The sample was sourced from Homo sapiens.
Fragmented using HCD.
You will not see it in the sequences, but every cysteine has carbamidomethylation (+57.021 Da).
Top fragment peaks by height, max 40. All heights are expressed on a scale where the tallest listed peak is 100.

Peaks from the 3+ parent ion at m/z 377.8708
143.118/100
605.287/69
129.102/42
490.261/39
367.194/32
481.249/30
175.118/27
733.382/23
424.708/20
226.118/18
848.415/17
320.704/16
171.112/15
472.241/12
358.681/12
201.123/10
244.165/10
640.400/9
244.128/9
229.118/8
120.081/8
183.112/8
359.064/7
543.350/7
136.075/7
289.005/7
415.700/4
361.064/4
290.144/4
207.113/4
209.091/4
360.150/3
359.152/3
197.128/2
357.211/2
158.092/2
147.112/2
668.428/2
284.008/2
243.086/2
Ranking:
1. GILDKDLSDR - secure, 99%
Modified residues: none
Formula: C47H82N14O18
Theoretical neutral mass: 1130.5932 Da
Intensity explained: 74%
Cleavages seen: 7 of 9
Stretches of unproven order: G1-I2, L7-S8
Fragment matches: 143.118 (a2), 158.092 (y1-NH3), 171.112 (b2), 175.118 (y1), 183.112 (internal LS-H2O), 201.123 (internal LS), 229.118 (internal LD), 244.128 (internal DK), 290.144 (y2), 357.211 (internal LDK), 358.681 (y6-NH3^2), 360.150 (y3-NH3), 367.194 (y6^2), 415.700 (y7-H2O^2), 424.708 (y7^2), 472.241 (y8-H2O^2), 481.249 (y8^2), 490.261 (y4), 605.287 (y5), 733.382 (y6), 848.415 (y7)